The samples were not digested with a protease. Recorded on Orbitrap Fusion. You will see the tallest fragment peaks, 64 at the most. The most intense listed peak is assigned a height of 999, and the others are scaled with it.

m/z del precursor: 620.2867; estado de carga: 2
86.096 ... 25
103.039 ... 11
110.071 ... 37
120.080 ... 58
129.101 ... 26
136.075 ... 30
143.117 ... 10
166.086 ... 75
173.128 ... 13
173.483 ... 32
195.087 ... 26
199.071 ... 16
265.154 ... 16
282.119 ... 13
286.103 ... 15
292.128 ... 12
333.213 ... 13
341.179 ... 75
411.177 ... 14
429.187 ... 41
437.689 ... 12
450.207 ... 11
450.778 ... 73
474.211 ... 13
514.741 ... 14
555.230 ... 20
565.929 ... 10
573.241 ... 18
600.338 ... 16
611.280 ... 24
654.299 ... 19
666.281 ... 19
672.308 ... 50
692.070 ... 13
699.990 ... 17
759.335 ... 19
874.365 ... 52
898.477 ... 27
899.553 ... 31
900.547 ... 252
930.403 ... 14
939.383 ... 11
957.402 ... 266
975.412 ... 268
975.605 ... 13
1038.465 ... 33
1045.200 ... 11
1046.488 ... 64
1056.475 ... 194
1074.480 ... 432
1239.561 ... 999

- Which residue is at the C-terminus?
  Phenylalanine, F.

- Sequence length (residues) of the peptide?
  11 amino acid residues.

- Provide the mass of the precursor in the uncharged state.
  It is 1238.559 Da, since (m/z − 1.00728) × 2 gives that value.

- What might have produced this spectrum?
  YQHGSVSDTVF 0.99

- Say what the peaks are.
  166.086 → y1+ +F
265.154 → y2+ +V
292.128 → b2+ +YQ
429.187 → b3+ +H
573.241 → b5+ +GS
672.308 → b6+ +V
759.335 → b7+ +S
874.365 → b8+ +D
437.689 → b8++
975.412 → b9+ +T
1074.480 → b10+ +V
411.177 → b3-H2O+
555.230 → b5-H2O+
654.299 → b6-H2O+
957.402 → b9-H2O+
1056.475 → b10-H2O+
1046.488 → a10+
611.280 → precursor-H2O++
1239.561 → precursor+
195.087 → internal HG
282.119 → internal HGS
110.071 → immonium H
120.080 → immonium F
136.075 → immonium Y

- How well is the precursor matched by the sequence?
  Using the theoretical m/z of 620.2857, one obtains an error of +1.7 ppm.

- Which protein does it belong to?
  Plakophilin-2 (PKP2, Q99959), residues 221 to 231.

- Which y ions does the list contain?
  y1 and y2.